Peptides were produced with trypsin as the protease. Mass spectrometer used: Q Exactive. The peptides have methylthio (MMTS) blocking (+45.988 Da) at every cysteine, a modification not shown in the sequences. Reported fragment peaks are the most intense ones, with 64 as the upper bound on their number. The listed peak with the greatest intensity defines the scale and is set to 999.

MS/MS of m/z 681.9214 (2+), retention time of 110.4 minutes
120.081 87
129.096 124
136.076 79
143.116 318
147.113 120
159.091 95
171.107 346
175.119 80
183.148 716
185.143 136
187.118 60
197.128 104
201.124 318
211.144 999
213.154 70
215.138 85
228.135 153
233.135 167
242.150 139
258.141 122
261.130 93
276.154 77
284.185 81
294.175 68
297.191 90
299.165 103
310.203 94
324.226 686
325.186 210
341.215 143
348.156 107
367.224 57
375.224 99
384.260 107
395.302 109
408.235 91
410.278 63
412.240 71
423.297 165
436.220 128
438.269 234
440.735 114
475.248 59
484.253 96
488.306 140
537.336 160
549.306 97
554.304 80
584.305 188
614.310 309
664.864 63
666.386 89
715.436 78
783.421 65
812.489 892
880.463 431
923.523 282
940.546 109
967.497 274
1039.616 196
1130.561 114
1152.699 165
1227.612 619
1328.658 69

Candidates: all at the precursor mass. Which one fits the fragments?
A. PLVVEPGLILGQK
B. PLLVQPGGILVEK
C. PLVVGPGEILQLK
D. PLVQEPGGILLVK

B

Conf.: near certain
Ions assigned: 147.113 y1, 183.148 a2, 211.144 b2, 228.135 int(VQ), 276.154 y2, 324.226 b3, 325.186 int(VQP), 375.224 y3, 395.302 a4, 423.297 b4, 438.269 int(LVQP), 488.306 y4, 537.336 int(PGGILV), 715.436 y7, 812.489 y8, 923.523 y9-NH3, 940.546 y9, 1039.616 y10, 1152.699 y11